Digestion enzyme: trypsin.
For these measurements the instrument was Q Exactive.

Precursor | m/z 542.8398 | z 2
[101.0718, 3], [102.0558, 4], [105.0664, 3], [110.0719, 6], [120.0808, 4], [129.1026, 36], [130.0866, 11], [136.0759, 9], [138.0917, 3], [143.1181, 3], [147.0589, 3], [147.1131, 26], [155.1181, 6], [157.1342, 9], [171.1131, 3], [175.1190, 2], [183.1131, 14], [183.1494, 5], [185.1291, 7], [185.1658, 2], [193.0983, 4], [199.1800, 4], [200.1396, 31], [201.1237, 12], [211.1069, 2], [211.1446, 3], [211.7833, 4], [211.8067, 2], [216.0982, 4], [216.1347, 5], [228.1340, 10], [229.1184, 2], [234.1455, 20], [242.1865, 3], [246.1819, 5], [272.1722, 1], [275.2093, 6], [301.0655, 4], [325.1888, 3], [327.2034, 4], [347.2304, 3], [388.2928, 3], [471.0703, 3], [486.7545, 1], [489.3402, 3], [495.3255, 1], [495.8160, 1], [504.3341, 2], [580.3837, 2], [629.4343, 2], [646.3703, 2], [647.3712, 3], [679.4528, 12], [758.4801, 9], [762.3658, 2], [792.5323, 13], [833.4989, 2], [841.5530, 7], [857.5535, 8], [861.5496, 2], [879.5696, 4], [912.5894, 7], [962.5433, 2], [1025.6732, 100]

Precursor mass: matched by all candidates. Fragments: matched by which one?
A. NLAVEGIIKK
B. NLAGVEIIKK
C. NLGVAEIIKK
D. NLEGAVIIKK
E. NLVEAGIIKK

Select E (NLVEAGIIKK). Matches among the b and y ions: 5 for A, 5 for B, 5 for C, 5 for D and 8 for E.

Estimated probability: 99%
Fragment ions:
y1: 147.1131
y2: 275.2093
y3: 388.2928
y6: 629.4343
y7: 758.4801
y8: 857.5535
b2: 228.1340
b3: 327.2034
y1-H2O: 129.1026
y1-NH3: 130.0866
b2-NH3: 211.1069
a2: 200.1396
Imm-E: 102.0558